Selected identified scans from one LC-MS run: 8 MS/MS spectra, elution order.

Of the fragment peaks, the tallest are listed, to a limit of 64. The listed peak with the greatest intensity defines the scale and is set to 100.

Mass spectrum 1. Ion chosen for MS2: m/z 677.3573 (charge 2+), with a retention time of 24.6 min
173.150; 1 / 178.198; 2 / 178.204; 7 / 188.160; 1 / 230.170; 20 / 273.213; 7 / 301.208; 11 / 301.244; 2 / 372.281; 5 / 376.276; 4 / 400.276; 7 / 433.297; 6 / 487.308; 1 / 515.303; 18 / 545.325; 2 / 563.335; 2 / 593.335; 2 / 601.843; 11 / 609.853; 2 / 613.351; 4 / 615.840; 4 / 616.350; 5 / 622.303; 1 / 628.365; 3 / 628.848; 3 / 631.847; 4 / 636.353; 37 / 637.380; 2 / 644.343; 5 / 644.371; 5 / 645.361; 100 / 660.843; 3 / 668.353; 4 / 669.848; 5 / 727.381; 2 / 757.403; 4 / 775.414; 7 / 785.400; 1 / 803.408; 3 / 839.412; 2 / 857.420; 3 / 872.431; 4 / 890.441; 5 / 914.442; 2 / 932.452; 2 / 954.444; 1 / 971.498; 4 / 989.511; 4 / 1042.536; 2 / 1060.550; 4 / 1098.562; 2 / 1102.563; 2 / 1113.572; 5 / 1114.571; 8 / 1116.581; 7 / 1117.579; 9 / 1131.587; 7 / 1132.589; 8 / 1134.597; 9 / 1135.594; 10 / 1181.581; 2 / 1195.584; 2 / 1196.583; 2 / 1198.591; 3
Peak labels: 376.276 y1 +K(+229.16) | 433.297 y2 +G | 839.412 y5 +EM(+31.99)N | 954.444 y6 +D | 301.208 b1 +(+229.16)-A | 400.276 b2 +V | 515.303 b3 +D | 644.343 b4 +E | 273.213 a1 | 372.281 a2 | 487.308 a3 | 616.350 a4 | 668.353 prec-H2O²⁺ | 230.170 tag ion
Likeliest peptide: (+229.16)-AVDEM(+31.99)NGK(+229.16)
Estimated confidence: 90%
Theoretical neutral mass: 1352.7012 Da; Bonds covered: 6 of 7; Residues whose order the peaks leave open: M5-N6

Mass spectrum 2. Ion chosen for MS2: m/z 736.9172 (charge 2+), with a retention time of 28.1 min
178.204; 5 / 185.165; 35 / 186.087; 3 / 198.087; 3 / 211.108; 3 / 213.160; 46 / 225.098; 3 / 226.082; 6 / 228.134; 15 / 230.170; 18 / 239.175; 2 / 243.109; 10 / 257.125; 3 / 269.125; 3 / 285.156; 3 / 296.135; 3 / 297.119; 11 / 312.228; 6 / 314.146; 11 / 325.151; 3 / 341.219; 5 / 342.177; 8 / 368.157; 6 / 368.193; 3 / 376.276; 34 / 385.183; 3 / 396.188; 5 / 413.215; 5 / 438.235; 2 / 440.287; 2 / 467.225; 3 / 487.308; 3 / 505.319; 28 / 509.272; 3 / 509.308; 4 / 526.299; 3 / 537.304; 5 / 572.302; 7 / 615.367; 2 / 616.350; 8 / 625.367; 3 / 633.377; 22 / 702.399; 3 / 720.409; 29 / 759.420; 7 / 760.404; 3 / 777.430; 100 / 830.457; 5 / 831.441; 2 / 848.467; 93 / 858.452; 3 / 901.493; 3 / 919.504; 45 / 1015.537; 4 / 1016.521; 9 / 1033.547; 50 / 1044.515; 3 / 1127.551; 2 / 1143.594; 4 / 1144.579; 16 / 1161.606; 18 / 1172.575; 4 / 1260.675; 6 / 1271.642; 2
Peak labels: 376.276 y1 +K(+229.16) | 505.319 y2 +E | 633.377 y3 +Q | 720.409 y4 +S | 777.430 y5 +G | 848.467 y6 +A | 919.504 y7 +A | 1033.547 y8 +N | 1161.606 y9 +Q | 1260.675 y10 +V | 213.160 b2 +VL | 312.228 b3 +V | 440.287 b4 +Q | 625.367 b6 +NA | 487.308 y2-H2O | 615.367 y3-H2O | 616.350 y3-NH3 | 702.399 y4-H2O | 759.420 y5-H2O | 760.404 y5-NH3 | 830.457 y6-H2O | 831.441 y6-NH3 | 901.493 y7-H2O | 1015.537 y8-H2O | 1016.521 y8-NH3 | 1143.594 y9-H2O | 1144.579 y9-NH3 | 572.302 y9-H2O²⁺ | 537.304 b5-NH3 | 185.165 a2 | 186.087 NA internal | 228.134 VQ internal | 243.109 QN internal | 257.125 NAA internal | 314.146 QNA internal | 341.219 LVQ internal | 342.177 VQN internal | 385.183 QNAA internal | 413.215 VQNA internal | 230.170 tag ion
Likeliest peptide: VLVQNAAGSQEK(+229.16)
Estimated confidence: 99%
Theoretical neutral mass: 1471.8197 Da; Bonds covered: 10 of 11; From protein: Talin-1 (Tln1, P26039); Residues whose order the peaks leave open: V1-L2

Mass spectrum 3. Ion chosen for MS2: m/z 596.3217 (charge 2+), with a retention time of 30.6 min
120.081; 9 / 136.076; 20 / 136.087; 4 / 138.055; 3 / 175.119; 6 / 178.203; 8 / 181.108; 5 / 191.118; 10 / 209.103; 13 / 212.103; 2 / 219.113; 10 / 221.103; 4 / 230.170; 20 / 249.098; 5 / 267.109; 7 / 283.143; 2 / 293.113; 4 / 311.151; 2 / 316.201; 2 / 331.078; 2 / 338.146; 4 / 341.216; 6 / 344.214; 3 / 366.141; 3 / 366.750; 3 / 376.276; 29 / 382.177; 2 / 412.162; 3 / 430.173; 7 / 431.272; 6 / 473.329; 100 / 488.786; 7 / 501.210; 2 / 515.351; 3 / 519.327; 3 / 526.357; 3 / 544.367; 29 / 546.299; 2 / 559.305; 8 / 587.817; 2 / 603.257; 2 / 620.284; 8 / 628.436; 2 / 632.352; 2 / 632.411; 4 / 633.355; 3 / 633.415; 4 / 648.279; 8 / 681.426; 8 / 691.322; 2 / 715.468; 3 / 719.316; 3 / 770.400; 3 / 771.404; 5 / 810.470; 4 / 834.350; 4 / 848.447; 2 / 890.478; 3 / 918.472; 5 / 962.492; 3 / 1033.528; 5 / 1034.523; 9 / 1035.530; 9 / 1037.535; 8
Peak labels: 376.276 y1 +K(+229.16) | 473.329 y2 +P | 544.367 y3 +A | 681.426 y4 +H | 341.216 y4²⁺ | 810.470 y5 +E | 219.113 b2 +AF | 382.177 b3 +Y | 648.279 b5 +EH | 719.316 b6 +A | 526.357 y3-H2O | 191.118 a2 | 620.284 a5 | 691.322 a6 | 181.108 HA-CO internal | 209.103 HA internal | 249.098 EH-H2O internal | 267.109 EH internal | 293.113 YE internal | 338.146 EHA internal | 412.162 YEH-H2O internal | 430.173 YEH internal | 501.210 YEHA internal | 120.081 imm F | 136.076 imm Y | 230.170 tag ion
Likeliest peptide: AFYEHAPK(+229.16)
Estimated confidence: 99%
Theoretical neutral mass: 1190.6287 Da; Bonds covered: 6 of 7; From protein: Complement C3 (C3, P01027); Residues whose order the peaks leave open: A1-F2

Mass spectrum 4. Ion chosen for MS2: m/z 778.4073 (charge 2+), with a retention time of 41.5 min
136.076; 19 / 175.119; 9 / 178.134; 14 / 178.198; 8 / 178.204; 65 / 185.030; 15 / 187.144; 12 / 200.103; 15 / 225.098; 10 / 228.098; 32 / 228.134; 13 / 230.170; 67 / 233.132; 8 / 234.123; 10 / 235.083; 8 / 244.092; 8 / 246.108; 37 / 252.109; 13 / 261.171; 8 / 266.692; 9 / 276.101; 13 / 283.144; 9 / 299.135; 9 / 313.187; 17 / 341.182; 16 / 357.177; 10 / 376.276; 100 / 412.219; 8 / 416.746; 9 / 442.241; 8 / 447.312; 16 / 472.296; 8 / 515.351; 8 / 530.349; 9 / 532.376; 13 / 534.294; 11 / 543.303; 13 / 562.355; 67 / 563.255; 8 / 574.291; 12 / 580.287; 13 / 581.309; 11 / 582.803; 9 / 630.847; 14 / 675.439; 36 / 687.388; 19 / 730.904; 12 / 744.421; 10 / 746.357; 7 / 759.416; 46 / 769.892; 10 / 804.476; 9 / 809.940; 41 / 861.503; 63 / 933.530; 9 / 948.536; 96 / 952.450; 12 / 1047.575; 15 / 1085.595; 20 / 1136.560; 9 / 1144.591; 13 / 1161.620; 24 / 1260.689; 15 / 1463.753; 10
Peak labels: 376.276 y1 +K(+229.16) | 562.355 y2 +W | 675.439 y3 +L | 804.476 y4 +E | 861.503 y5 +G | 948.536 y6 +S | 1085.595 y7 +H | 543.303 y7²⁺ | 228.134 b2 +LN | 357.177 b3 +E | 534.294 y7-H2O²⁺ | 769.892 prec-NH3²⁺ | 230.170 tag ion
Likeliest peptide: LNENHSGELWK(+229.16)
Estimated confidence: 99%
Theoretical neutral mass: 1554.7993 Da; Bonds covered: 9 of 10; From protein: Scaffold protein ILK (Ilk, O55222); Residues whose order the peaks leave open: L1-N2

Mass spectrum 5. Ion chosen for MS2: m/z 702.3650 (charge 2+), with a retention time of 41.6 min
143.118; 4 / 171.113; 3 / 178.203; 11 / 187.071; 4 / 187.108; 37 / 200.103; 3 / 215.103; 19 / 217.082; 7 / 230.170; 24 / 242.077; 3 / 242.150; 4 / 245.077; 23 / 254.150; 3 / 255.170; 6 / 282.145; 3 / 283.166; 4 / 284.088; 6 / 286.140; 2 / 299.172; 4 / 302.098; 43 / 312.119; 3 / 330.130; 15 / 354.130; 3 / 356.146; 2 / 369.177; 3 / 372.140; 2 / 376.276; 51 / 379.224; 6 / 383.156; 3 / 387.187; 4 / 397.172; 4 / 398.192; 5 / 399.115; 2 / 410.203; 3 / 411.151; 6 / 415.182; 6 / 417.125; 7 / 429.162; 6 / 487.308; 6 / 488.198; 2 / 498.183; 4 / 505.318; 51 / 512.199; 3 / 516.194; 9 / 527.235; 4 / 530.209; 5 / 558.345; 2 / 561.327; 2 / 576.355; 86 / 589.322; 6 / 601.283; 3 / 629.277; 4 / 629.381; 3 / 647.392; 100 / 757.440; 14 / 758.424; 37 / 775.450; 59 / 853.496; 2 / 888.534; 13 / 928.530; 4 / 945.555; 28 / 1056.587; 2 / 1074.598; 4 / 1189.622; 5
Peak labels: 376.276 y1 +K(+229.16) | 505.318 y2 +E | 576.355 y3 +A | 647.392 y4 +A | 775.450 y5 +Q | 888.534 y6 +L | 945.555 y7 +G | 1074.598 y8 +E | 1189.622 y9 +D | 215.103 b2 +DV | 330.130 b3 +D | 516.194 b5 +EG | 629.277 b6 +L | 487.308 y2-H2O | 558.345 y3-H2O | 629.381 y4-H2O | 757.440 y5-H2O | 758.424 y5-NH3 | 379.224 y5-H2O²⁺ | 928.530 y7-NH3 | 1056.587 y8-H2O | 312.119 b3-H2O | 498.183 b5-H2O | 187.108 a2 | 488.198 a5 | 601.283 a6 | 143.118 GL-CO internal | 171.113 GL internal | 187.071 EG internal | 200.103 QA internal | 217.082 DE-CO internal | 242.150 LQ internal | 245.077 DE internal | 284.088 DEG-H2O internal | 299.172 GLQ internal | 302.098 DEG internal | 415.182 DEGL internal | 230.170 tag ion
Likeliest peptide: DVDEGLQAAEK(+229.16)
Estimated confidence: 99%
Theoretical neutral mass: 1402.7143 Da; Bonds covered: 9 of 10; From protein: Acetyl-CoA carboxylase 2 (Acacb, E9Q4Z2); Residues whose order the peaks leave open: D1-V2

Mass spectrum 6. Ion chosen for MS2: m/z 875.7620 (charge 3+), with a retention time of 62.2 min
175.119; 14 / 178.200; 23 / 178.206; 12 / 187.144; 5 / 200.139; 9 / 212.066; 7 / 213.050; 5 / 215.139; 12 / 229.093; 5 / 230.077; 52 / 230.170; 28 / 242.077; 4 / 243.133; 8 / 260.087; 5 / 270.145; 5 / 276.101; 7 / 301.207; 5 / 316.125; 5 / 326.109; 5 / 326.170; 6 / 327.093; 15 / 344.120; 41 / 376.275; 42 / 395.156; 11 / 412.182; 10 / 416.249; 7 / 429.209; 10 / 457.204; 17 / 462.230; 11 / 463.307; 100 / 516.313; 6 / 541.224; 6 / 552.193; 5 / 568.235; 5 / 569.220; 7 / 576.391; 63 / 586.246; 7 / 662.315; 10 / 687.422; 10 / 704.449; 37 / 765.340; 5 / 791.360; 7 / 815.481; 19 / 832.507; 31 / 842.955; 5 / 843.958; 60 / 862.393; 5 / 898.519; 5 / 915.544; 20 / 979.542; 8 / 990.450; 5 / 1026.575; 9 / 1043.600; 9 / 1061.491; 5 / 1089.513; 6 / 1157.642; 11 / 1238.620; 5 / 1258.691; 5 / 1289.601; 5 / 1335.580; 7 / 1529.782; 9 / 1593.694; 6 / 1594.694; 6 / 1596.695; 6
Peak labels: 376.275 y1 +K(+229.16) | 463.307 y2 +S | 576.391 y3 +L | 704.449 y4 +Q | 832.507 y5 +Q | 979.542 y6 +M(+15.99) | 230.077 b2 +DN | 344.120 b3 +N | 457.204 b4 +I | 586.246 b5 +E | 687.422 y4-NH3 | 815.481 y5-NH3 | 915.544 y6-CH4SO | 1043.600 y7-CH4SO | 1157.642 y8-CH4SO | 1258.691 y9-CH4SO | 212.066 b2-H2O | 213.050 b2-NH3 | 326.109 b3-H2O | 327.093 b3-NH3 | 568.235 b5-H2O | 569.220 b5-NH3 | 316.125 a3 | 429.209 a4 | 187.144 IT-CO internal | 215.139 IT internal | 229.093 NN internal | 242.077 GSD-H2O internal | 243.133 IE internal | 260.087 GSD internal | 276.101 QM(+15.99) internal | 230.170 tag ion
Likeliest peptide: DNNIEITLGSDMTNQM(+15.99)QQLSK(+229.16)
Estimated confidence: 95%
Alternatives: DNNIEITLGSDM(+15.99)TNQMQQLSK(+229.16) (5%)
Localization is not certain.
Theoretical neutral mass: 2624.2625 Da; Bonds covered: 10 of 20; From protein: Alpha-aminoadipic semialdehyde synthase, mitochondrial (Aass, Q99K67); Residues whose order the peaks leave open: D1-N2, I6-Q15

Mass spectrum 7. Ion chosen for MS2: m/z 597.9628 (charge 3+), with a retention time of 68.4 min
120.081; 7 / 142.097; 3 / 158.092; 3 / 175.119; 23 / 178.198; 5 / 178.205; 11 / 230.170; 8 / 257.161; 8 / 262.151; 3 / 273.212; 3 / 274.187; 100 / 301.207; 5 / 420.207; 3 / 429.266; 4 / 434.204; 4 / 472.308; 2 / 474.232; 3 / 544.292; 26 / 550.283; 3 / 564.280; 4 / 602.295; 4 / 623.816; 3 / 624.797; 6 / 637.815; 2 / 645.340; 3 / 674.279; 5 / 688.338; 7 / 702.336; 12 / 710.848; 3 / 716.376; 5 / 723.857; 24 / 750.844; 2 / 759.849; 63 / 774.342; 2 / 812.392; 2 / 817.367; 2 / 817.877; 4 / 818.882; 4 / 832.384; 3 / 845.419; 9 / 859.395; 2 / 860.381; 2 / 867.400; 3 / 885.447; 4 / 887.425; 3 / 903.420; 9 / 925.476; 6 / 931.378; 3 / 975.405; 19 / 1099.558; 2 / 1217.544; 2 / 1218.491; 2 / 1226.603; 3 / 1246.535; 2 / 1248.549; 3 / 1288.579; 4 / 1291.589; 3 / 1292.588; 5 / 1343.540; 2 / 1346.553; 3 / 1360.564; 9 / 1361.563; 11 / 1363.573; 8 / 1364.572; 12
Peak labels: 175.119 y1 +R | 274.187 y2 +V | 812.392 y6 | 925.476 y7 +L | 624.797 y10²⁺ +TAE(+21.98) | 301.207 b1 +(+229.16)-A | 429.266 b2 +Q | 544.292 b3 +D | 645.340 b4 +T | 716.376 b5 +A | 867.400 b6 +E(+21.98) | 158.092 y1-NH3 | 257.161 y2-NH3 | 273.212 a1 | 120.081 imm F | 230.170 tag ion
Likeliest peptide: (+229.16)-AQDTAELFFEDVR + a sodium ion in place of a proton (+21.982 Da) (site open)
Estimated confidence: 90%
From protein: Long-chain specific acyl-CoA dehydrogenase, mitochondrial (Acadl, P51174)

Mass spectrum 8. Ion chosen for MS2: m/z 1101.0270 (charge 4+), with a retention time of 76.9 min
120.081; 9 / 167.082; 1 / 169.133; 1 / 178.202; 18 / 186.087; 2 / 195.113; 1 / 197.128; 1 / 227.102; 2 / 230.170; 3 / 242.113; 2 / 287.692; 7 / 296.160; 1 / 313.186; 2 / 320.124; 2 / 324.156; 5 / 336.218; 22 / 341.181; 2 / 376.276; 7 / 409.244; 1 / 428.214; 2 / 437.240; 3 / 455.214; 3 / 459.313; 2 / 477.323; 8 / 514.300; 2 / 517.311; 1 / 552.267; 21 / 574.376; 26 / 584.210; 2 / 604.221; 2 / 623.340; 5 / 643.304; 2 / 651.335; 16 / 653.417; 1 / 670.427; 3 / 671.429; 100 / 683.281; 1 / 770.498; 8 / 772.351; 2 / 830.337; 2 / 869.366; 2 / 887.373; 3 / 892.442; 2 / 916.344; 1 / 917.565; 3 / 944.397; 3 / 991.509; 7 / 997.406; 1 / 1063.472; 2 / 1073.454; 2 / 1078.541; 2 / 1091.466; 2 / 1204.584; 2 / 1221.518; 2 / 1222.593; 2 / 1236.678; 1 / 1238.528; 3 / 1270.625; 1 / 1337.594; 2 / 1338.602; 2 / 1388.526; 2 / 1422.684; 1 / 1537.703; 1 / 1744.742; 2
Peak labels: 376.276 y1 +K(+229.16) | 477.323 y2 +T | 574.376 y3 +P | 287.692 y3²⁺ | 671.429 y4 +P | 336.218 y4²⁺ | 770.498 y5 +V | 917.565 y6 +F | 1236.678 y9 +DGF | 186.087 b2 +GQ | 916.344 b9 | 1388.526 b13 | 459.313 y2-H2O | 653.417 y4-H2O | 997.406 b10-H2O | 169.133 VP-CO internal | 195.113 PP internal | 197.128 VP internal | 227.102 PE internal | 242.113 PSG internal | 296.160 PPT internal | 320.124 DGF internal | 324.156 PPE internal | 341.181 VPSG internal | 428.214 PSGVS internal | 437.240 ELPP internal | 455.214 PELD internal | 552.267 PPELD internal | 651.335 PPELDV internal | 120.081 imm F | 230.170 tag ion
Likeliest peptide: GQEEGGGWDVEEDLELPPELDVPSGVSGSAEDGFFVPPTK(+229.16)
Estimated confidence: 90%
Theoretical neutral mass: 4400.0699 Da; Bonds covered: 10 of 39; From protein: Coatomer subunit alpha (Copa, Q8CIE6); Residues whose order the peaks leave open: G1-Q2, E3-D9, V10-D13, L14-E31, D32-F34

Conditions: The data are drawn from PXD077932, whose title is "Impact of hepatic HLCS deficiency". Sampled organism(s): Mus musculus. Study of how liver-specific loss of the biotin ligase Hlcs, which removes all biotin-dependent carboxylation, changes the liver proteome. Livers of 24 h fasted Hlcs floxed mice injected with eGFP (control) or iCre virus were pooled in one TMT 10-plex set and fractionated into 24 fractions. Recorded for this sample: run type: fraction series; material: liver; genotype: Hlcs floxed; time: 24 h fasted; tmt mix: eGFP-injected control and iCre-injected Hlcs liver knockout; fraction: 20. enzyme=trypsin. Acquired on Orbitrap Fusion Lumos with HCD.